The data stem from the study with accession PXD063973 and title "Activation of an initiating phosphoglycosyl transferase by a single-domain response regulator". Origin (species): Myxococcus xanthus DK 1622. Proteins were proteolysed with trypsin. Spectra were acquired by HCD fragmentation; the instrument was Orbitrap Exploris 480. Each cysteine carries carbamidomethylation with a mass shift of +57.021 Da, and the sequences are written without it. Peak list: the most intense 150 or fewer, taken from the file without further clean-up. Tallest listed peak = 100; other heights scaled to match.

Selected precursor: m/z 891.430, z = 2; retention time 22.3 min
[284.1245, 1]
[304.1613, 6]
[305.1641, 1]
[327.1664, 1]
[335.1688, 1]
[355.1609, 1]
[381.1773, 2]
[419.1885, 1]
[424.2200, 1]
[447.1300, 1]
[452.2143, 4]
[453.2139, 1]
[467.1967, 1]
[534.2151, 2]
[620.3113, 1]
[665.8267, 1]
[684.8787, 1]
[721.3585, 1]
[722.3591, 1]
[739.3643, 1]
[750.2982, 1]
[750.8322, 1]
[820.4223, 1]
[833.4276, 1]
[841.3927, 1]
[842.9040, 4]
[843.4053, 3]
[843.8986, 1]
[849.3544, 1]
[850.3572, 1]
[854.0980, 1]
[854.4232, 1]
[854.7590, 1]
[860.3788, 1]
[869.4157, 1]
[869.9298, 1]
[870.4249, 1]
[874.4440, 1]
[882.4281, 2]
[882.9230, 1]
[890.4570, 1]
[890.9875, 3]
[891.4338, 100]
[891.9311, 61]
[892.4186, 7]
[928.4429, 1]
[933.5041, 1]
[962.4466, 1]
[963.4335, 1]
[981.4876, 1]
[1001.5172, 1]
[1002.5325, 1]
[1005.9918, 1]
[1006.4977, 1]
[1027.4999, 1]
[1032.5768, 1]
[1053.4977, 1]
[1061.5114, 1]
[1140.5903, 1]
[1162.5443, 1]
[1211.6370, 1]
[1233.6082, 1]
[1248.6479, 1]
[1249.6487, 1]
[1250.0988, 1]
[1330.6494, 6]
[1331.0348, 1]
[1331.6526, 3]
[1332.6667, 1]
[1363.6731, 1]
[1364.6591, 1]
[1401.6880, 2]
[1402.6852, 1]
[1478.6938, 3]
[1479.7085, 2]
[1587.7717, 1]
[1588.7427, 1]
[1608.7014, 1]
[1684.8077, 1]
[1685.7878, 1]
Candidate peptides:
- PPGEAPATVLVTDDDER, very high
Modifications: none | Calculated mass: 1780.8479 Da | Bonds covered: 13 of 16 | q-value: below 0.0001 | Source protein: DNA-binding response regulator, Fis family (MXAN_6224, Q1CZ18) | Residues: 2-18 | Species: Myxococcus xanthus | Measured neutral mass: 1780.845 Da | Residues the ladder does not order: G3-E4, T12-D13, E16-R17
Marked peaks: [(284.1245, "internal-PGE"), (304.1613, "y2"), (305.1641, "y2 isotope"), (355.1609, "internal-PGEA"), (381.1773, "b4"), (419.1885, "y3"), (424.2200, "a5"), (452.2143, "b5"), (453.2139, "b5 isotope"), (534.2151, "y4"), (620.3113, "b7"), (665.8267, "y12++"), (721.3585, "b8"), (750.2982, "y6"), (820.4223, "b9"), (842.9040, "y16++"), (843.4053, "y16++ isotope"), (849.3544, "y7"), (850.3572, "y7 isotope"), (882.4281, "prec-H2O++"), (882.9230, "prec-H2O++ isotope"), (891.4338, "prec++"), (891.9311, "prec++ isotope"), (933.5041, "b10"), (962.4466, "y8"), (1032.5768, "b11"), (1061.5114, "y9"), (1162.5443, "y10"), (1233.6082, "y11"), (1248.6479, "b13"), (1249.6487, "b13 isotope"), (1330.6494, "y12"), (1331.6526, "y12 isotope"), (1332.6667, "y12 2nd isotope"), (1363.6731, "b14"), (1401.6880, "y13"), (1402.6852, "y13 isotope"), (1478.6938, "b15"), (1479.7085, "b15 isotope"), (1587.7717, "y15"), (1684.8077, "y16")]